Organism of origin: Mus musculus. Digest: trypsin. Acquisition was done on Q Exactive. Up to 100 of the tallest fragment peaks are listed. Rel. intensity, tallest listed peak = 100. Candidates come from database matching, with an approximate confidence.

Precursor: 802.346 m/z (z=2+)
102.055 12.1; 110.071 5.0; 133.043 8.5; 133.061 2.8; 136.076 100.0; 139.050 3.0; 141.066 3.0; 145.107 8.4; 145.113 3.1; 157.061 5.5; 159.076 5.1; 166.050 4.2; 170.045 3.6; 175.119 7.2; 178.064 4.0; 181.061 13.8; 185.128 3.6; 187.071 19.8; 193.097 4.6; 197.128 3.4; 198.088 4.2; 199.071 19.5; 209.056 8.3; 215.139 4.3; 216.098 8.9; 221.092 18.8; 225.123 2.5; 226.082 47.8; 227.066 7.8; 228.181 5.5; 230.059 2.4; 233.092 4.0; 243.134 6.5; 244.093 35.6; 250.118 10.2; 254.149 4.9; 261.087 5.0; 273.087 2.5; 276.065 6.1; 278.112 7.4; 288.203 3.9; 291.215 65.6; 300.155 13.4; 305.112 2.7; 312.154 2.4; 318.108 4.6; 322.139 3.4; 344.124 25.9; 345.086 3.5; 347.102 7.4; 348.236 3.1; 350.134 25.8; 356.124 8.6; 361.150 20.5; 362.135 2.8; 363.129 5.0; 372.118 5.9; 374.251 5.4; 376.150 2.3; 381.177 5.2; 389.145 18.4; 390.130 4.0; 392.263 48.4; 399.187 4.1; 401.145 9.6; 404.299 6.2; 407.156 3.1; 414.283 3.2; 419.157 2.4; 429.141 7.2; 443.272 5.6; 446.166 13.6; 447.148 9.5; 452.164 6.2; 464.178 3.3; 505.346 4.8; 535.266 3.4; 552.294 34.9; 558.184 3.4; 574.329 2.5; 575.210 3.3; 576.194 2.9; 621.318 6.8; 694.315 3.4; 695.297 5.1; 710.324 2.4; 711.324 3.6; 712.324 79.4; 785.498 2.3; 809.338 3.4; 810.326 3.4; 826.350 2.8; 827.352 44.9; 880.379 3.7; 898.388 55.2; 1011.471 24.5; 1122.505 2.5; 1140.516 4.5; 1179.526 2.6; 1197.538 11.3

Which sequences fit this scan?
{"ENYGELADC[Carbamidomethyl]C[Carbamidomethyl]TK[iTRAQ4plex]": 0.99}

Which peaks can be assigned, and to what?
a1 102.055, immonium C(cam) 133.043, immonium Y 136.076, int(GE-CO) 159.076, int(LA) 185.128, int(GE) 187.071, int(YG-CO) 193.097, int(EL-CO) 215.139, a2 216.098, int(YG) 221.092, int(EL-H2O) 225.123, b2-H2O 226.082, b2-NH3 227.066, int(EL) 243.134, b2 244.093, int(NY-CO) 250.118, int(DC[Carbamidomethyl]) 276.065, int(NY) 278.112, y1 291.215, int(GEL) 300.155, int(ADC[Carbamidomethyl]) 347.102, int(YGE) 350.134, y2-H2O 374.251, b3-H2O 389.145, b3-NH3 390.130, y2 392.263, b3 407.156, b4-H2O 446.166, b4-NH3 447.148, b4 464.178, y3-NH3 535.266, y3 552.294, b5-H2O 575.210, b5-NH3 576.194, y4-H2O 694.315, y4-NH3 695.297, y4 712.324, y5-H2O 809.338, y5-NH3 810.326, y5 827.352, y6-H2O 880.379, y6 898.388, y7 1011.471, y8-H2O 1122.505, y8 1140.516, y9-H2O 1179.526, y9 1197.538

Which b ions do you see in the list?
b2, b3 and b4.

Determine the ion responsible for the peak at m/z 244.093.
m/z 244.093 is assigned as b2, that is, the first 2 residues (EN), charge 1+.

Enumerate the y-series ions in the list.
y1, y2, y3, y4, y5, y6, y7, y8 and y9.